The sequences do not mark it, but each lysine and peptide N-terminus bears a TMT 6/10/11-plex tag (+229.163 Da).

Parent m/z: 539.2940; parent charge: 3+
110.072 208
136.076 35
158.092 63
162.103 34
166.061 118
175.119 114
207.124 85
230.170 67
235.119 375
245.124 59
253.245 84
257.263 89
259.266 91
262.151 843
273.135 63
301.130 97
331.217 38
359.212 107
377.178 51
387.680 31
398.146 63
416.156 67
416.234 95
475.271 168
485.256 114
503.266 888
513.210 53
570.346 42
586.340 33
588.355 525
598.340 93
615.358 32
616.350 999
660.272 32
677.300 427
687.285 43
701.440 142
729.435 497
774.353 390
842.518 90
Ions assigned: 110.072 imm. H | 136.076 imm. Y | 158.092 y1-NH3 | 175.119 y1 | 207.124 internal PH-CO | 230.170 whole tag | 235.119 internal PH | 245.124 y2-NH3 | 262.151 y2 | 273.135 internal HY-CO | 301.130 internal HY | 331.217 a1 | 359.212 b1 | 377.178 y3 | 387.680 y6++ | 416.156 internal HYN(+0.98) | 416.234 b2 | 475.271 a3 | 485.256 b3-H2O | 503.266 b3 | 513.210 internal PHYN(+0.98) | 588.355 a4 | 598.340 b4-H2O | 616.350 b4 | 660.272 y5-NH3 | 677.300 y5 | 701.440 a5 | 729.435 b5 | 774.353 y6 | 842.518 b6
Interpretation: EGSLLLPHYN(+0.98)SR, uncertain, 50% or EGSILLPHYN(+0.98)SR, uncertain, 50%
The I/L forms fit the peaks equally well.
Precursor neutral mass: 1614.860 Da

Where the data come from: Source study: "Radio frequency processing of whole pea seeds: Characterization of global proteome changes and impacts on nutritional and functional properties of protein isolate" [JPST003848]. Material from Lathyrus oleraceus subsp. oleraceus was analysed. Experimental condition: material: seed protein isolate. Digested with trypsin. The spectra were recorded on Q Exactive.